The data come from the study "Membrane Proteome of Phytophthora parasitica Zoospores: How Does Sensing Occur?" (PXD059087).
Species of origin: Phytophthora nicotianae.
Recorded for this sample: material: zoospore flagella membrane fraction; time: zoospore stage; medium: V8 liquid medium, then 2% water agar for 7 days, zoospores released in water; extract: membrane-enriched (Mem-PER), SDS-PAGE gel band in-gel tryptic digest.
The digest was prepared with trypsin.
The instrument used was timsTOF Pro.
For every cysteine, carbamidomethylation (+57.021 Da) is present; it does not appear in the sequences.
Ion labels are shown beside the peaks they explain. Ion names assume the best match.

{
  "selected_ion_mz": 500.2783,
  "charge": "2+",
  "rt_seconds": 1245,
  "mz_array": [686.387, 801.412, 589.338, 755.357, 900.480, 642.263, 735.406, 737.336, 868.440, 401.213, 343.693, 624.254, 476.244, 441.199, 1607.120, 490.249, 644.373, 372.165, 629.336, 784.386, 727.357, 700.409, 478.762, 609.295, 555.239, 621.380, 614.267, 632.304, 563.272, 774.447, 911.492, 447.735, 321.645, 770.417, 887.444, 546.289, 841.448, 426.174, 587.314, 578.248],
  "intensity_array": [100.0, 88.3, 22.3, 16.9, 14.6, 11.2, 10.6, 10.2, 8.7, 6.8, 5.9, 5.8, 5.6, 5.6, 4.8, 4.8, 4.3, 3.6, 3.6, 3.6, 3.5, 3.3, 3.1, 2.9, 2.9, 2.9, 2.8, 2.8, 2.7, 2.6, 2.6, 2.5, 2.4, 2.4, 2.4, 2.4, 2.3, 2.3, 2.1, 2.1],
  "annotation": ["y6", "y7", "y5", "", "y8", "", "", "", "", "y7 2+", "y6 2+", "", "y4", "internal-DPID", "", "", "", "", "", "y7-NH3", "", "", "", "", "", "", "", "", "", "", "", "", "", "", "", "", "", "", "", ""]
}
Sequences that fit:
* VVDPIDSVR [very strong, 99%]
PTMs: none
Theoretical neutral mass: 998.5397 Da
Precursor error: +2.4 ppm
Explained intensity: 65%
Bond coverage: 5 of 8
Precursor neutral mass: 998.542 Da